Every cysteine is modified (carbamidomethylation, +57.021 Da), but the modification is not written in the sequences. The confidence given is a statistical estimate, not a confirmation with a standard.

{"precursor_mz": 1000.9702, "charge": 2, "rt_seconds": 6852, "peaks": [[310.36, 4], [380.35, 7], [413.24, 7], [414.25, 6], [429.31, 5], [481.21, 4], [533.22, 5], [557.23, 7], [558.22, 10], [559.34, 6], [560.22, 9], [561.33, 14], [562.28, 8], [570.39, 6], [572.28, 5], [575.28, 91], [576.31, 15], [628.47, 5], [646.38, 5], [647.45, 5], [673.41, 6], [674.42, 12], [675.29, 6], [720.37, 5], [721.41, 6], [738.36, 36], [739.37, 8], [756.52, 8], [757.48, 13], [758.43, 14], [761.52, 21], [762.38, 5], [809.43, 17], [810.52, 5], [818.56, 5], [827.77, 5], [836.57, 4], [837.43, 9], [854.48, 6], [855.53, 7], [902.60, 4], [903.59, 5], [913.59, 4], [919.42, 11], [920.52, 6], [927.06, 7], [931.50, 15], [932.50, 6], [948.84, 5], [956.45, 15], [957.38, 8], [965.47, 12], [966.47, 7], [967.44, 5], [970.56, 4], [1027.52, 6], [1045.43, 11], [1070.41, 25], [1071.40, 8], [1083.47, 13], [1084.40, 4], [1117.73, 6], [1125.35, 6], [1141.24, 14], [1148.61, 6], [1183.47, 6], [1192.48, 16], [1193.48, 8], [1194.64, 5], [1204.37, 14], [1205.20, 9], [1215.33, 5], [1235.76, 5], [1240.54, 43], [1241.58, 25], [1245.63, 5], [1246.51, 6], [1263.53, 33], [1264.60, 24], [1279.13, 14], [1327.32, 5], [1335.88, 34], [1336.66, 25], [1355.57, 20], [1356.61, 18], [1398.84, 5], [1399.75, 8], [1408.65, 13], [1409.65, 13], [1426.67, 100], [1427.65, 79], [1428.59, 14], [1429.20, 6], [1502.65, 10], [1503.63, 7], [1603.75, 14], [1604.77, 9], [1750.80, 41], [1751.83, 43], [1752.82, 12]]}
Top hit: HIFTFDGLNFAYPGNCK
Match probability: 99%
Other candidates: n/a
PTMs: only the fixed ones
Chemical formula: C93H129N23O25S
Calculated monoisotopic mass: 1999.9251 Da
Precursor mass error: +0.4 ppm
Matched intensity: 65%
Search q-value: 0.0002
Protein's organism: Drosophila melanogaster
Ions assigned:
y5+	575.28
y6+	738.36
y7+	809.43
y8+	956.45
y9+	1070.41
y11+	1240.54
y12+	1355.57
y13+	1502.65
y14+	1603.75
y15+	1750.80
b5+	646.38
b6+	761.52
b8+	931.50
b9+	1045.43
b10+	1192.48
b11+	1263.53
b12+	1426.67
y5-H2O+	557.23
y5-NH3+	558.22
y6-H2O+	720.37
y6-NH3+	721.41
b3-H2O+	380.35
b4-H2O+	481.21
b5-H2O+	628.47
b8-H2O+	913.59
b9-H2O+	1027.52
b11-H2O+	1245.63
b11-NH3+	1246.51
b12-H2O+	1408.65
b12-NH3+	1409.65
y5+ isotope	576.31
y6+ isotope	739.37
b6+ isotope	762.38
y7+ isotope	810.52
y8+ isotope	957.38
y9+ isotope	1071.40
b10+ isotope	1193.48
y11+ isotope	1241.58
b11+ isotope	1264.60
y12+ isotope	1356.61
b12+ isotope	1427.65
y13+ isotope	1503.63
y14+ isotope	1604.77
y15+ isotope	1751.83

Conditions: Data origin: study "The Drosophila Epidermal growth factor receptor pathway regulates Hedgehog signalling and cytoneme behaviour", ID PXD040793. Organism of origin: Drosophila melanogaster. The study asks how the EGFR pathway regulates Hedgehog signalling and cytoneme behaviour in Drosophila epithelia, with a focus on the Hh co-receptor Ihog. To find Ihog-binding proteins, larvae expressing Ihog-RFP or RFP alone were lysed, the tagged proteins were pulled down with RFP-Trap beads, and the co-precipitated proteins were identified by LC-MS/MS. Recorded for this sample: material: whole larvae; genotype: act-Gal4, Gal80ts > UAS-Ihog-RFP; treatment: RFP-Trap pull-down of Ihog-RFP; time: 18 h transgene expression; extract: RFP-Trap immunoprecipitate. Proteins were proteolysed with trypsin. Tandem mass spectra were obtained on LTQ Orbitrap Velos by means of CID fragmentation. Fragment m/z values are accurate only to about 0.5.